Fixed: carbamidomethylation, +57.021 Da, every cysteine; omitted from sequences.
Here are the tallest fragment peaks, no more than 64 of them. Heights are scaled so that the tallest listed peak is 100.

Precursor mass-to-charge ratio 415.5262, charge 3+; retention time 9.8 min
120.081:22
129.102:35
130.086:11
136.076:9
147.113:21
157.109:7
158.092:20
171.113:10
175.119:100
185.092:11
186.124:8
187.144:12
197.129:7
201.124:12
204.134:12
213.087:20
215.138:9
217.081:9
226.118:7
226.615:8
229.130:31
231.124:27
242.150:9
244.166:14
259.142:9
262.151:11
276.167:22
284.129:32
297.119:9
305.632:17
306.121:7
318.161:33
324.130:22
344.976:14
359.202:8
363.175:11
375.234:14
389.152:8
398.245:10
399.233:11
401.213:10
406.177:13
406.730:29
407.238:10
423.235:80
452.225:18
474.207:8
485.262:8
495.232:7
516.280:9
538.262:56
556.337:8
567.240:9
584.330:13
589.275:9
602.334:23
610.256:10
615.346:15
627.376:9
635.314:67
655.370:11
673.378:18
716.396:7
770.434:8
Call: (carb)-DKHADPDFTR 55%; alternatively DK(carb)HADPDFTR 10%
Positional isomers that this scan does not fully resolve.
Measured neutral mass: 1243.557 Da
Matched peaks for the first candidate:
120.081	immonium F
157.109	y1-H2O
158.092	y1-NH3
175.119	y1
185.092	internal-DP-CO
213.087	internal-DP
259.142	a2
276.167	y2
297.119	b5-NH3++
305.632	b5++
318.161	y5++
324.130	internal-HAD
423.235	y3
452.225	internal-KHAD
495.232	b4
538.262	y4
610.256	b5
635.314	y5

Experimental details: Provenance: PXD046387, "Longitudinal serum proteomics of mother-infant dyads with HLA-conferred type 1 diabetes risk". Sample species: Homo sapiens. Serum proteomes were profiled longitudinally in mother-infant dyads with HLA-conferred type 1 diabetes susceptibility, where infants were weaned to extensively hydrolyzed or regular infant formula. Maternal samples were taken in pregnancy, at delivery and postpartum, and infant samples from cord blood onward, to study feeding effects, dyad correlations and perinatal and age-related changes. The enzyme used for digestion was trypsin. MS2 spectra: HCD, acquired on Q Exactive HF.